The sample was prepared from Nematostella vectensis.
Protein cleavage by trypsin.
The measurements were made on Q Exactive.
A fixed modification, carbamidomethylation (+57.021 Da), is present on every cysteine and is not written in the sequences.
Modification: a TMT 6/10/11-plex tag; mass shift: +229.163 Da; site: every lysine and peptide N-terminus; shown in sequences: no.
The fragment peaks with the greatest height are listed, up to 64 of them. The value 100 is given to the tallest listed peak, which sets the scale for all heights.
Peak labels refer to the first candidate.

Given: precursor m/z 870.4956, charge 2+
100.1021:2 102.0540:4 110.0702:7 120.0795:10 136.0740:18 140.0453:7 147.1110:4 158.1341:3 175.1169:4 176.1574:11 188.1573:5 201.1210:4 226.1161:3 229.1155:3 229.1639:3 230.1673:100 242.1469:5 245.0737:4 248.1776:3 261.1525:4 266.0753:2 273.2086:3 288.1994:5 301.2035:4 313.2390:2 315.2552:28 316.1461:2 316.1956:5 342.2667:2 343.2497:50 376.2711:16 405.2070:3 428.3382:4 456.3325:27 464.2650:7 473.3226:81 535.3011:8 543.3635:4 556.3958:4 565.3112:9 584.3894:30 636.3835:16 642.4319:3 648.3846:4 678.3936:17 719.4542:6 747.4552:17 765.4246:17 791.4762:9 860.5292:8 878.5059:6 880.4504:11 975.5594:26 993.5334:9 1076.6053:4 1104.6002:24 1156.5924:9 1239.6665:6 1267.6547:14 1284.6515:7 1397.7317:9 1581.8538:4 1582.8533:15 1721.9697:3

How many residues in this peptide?
Residue count: 10.

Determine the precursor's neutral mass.
The calculation (m/z − 1.00728) × 2 returns 1738.977 Da.

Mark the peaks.
102.0540 = immonium E, 136.0740 = immonium Y, 201.1210 = internal-LD-CO, 229.1155 = internal-LD, 230.1673 = tag ion, 242.1469 = internal-IQ, 245.0737 = internal-DE, 315.2552 = a1, 343.2497 = b1, 376.2711 = y1, 405.2070 = internal-IQY, 428.3382 = a2, 456.3325 = b2, 473.3226 = y2, 556.3958 = a3, 584.3894 = b3, 636.3835 = y3, 719.4542 = a4, 747.4552 = b4, 765.4246 = y4, 860.5292 = b5, 880.4504 = y5, 975.5594 = b6, 993.5334 = y6, 1076.6053 = a7, 1104.6002 = b7, 1156.5924 = y7, 1239.6665 = a8, 1267.6547 = b8, 1284.6515 = y8, 1397.7317 = y9

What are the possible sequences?
IIQYLDEYPK 99%

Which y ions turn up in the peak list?
y1, y2, y3, y4, y5, y6, y7, y8 and y9.

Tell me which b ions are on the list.
b1, b2, b3, b4, b5, b6, b7 and b8.

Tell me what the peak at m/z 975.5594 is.
The ion at m/z 975.5594 is b6, corresponding to the first 6 residues (IIQYLD), charge 1+.

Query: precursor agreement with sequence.
Theoretical m/z = 870.5028, thus error = -8.3 ppm.